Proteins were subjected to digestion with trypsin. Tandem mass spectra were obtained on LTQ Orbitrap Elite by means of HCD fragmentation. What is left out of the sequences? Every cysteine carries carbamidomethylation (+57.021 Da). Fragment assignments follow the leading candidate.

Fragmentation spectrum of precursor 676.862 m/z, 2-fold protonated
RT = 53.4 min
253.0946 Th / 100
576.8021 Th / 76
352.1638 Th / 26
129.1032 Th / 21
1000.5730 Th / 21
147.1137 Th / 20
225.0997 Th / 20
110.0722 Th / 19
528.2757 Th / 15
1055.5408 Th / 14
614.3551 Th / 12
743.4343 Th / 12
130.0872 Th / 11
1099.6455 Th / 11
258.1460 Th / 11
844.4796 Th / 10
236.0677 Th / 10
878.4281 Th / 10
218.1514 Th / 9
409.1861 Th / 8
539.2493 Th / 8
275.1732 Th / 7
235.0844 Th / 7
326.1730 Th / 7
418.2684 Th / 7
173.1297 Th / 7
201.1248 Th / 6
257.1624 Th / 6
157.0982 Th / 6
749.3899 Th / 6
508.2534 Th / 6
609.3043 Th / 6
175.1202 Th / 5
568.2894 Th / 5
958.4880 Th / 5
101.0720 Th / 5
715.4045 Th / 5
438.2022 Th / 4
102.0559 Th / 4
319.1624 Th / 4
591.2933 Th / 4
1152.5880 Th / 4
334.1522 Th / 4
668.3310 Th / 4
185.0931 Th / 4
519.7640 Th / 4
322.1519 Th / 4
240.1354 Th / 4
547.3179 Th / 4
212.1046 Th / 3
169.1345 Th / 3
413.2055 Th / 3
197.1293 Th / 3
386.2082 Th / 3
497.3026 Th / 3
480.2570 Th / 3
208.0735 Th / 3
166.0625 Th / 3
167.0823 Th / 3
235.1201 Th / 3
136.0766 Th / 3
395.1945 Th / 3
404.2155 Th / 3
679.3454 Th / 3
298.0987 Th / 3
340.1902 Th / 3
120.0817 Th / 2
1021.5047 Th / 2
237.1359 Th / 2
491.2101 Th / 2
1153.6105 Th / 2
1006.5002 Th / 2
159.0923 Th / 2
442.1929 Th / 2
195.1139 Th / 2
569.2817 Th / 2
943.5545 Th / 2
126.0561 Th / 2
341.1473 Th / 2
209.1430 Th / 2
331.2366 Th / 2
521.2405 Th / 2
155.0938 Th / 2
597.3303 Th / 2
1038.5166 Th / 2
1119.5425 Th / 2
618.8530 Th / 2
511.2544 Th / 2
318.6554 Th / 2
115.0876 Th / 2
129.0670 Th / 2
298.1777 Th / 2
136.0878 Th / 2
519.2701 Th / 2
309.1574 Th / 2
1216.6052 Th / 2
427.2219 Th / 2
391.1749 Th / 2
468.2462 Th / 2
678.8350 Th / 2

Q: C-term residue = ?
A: Lysine, written K.

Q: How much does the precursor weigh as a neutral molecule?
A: Neutral mass = 2 × (m/z − 1.00728) = 1351.709 Da.

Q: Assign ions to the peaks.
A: y1 at 147.1137; y2 at 275.1732; y3 at 404.2155; y5 at 614.3551; y6 at 715.4045; y8 at 958.4880; y9 at 1055.5408; y9^2+ at 528.2757; y10 at 1152.5880; y10^2+ at 576.8021; b2 at 201.1248; b3 at 298.1777; y1-H2O at 129.1032; y1-NH3 at 130.0872; y2-H2O at 257.1624; y2-NH3 at 258.1460; y3-H2O at 386.2082; y5-NH3 at 597.3303; y9-NH3 at 1038.5166; y9-H2O^2+ at 519.2701; y9-NH3^2+ at 519.7640; y10-NH3^2+ at 568.2894; a2 at 173.1297; int. PPN at 309.1574; int. PLE at 340.1902; int. PNE at 341.1473; int. PPNE at 438.2022; int. PNET at 442.1929; int. PLEQ at 468.2462; int. PPNET at 539.2493; immonium Q at 101.0720; immonium E at 102.0559

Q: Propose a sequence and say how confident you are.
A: LSPPNETPLEQK
Posterior probability: 0.99
Other contenders: none found